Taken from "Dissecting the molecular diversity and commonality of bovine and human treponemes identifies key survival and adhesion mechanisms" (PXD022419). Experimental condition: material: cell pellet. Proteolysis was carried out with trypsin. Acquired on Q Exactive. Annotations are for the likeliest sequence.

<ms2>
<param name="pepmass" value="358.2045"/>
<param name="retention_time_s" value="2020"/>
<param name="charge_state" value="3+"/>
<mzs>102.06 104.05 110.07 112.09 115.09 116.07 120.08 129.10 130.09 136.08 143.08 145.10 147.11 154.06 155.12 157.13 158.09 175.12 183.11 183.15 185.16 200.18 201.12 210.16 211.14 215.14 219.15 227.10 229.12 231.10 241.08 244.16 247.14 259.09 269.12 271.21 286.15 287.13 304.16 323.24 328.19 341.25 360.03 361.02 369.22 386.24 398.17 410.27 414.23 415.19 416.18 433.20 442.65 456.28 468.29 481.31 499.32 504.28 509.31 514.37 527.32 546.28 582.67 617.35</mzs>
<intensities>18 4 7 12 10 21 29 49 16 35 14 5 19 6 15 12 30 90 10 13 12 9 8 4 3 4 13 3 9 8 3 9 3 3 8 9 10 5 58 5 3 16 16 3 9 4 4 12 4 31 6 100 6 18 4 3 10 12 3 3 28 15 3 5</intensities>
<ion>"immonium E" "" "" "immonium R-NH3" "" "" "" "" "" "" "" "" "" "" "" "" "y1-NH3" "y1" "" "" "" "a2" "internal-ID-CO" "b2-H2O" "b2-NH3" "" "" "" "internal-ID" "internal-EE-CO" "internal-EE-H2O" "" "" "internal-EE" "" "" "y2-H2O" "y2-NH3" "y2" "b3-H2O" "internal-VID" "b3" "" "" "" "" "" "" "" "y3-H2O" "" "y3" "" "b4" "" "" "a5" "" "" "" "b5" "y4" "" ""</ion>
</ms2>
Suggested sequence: KVIDALEER
Match confidence: confident
Molecular formula: C46H81N13O16 | Precursor error: -0.7 ppm | Matched intensity: 54% | Backbone bonds with an ion: 6 of 8 | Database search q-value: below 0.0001 | Residues whose order the peaks leave open: K1-I3